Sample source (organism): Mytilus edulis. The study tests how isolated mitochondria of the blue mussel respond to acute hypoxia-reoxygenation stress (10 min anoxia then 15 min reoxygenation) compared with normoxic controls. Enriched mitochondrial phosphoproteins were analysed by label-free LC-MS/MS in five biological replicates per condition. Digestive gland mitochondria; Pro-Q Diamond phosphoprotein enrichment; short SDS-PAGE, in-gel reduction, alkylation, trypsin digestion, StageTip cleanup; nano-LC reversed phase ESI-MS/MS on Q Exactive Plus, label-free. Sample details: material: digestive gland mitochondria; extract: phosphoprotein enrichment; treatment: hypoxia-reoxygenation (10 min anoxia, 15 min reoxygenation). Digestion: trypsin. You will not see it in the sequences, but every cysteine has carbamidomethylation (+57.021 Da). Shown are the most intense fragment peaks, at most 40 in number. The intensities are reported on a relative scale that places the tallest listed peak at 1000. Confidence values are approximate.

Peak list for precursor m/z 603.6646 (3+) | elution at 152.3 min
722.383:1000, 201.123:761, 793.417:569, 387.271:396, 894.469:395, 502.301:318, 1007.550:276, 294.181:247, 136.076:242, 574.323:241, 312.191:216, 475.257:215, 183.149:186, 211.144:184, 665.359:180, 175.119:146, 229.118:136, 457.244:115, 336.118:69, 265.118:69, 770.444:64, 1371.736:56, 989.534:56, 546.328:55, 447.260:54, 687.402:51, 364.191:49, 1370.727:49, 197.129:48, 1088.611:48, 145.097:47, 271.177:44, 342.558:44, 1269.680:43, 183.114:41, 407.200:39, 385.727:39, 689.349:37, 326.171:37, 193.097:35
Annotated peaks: {"y1": 175.119, "y3": 387.271, "y4": 502.301, "y5": 665.359, "y6": 722.383, "y7": 793.417, "y8": 894.469, "y9": 1007.550, "y11": 1269.680, "y12": 1370.727, "b2": 229.118, "b3": 326.171, "y2-17": 271.177, "y9-18": 989.534, "y10-18": 1088.611, "a2": 201.123, "int LP-28": 183.149, "int LP": 211.144, "int TY": 265.118, "int PLT-18": 294.181, "int PLT": 312.191, "int GYD": 336.118, "int PLTY": 475.257, "int PLTYV": 574.323, "int PLTYVL": 687.402, "imm(Y)": 136.076, "y12 13C": 1371.736}
Ranked matches: {"DLPLTYVLTAGYDVLR": "99%"}
Theoretical neutral mass: 1807.9720 Da
Precursor error: -0.0 ppm
Share of listed intensity explained: 90%
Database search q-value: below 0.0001
Taxon: Mytilus edulis
Measured neutral mass: 1807.972 Da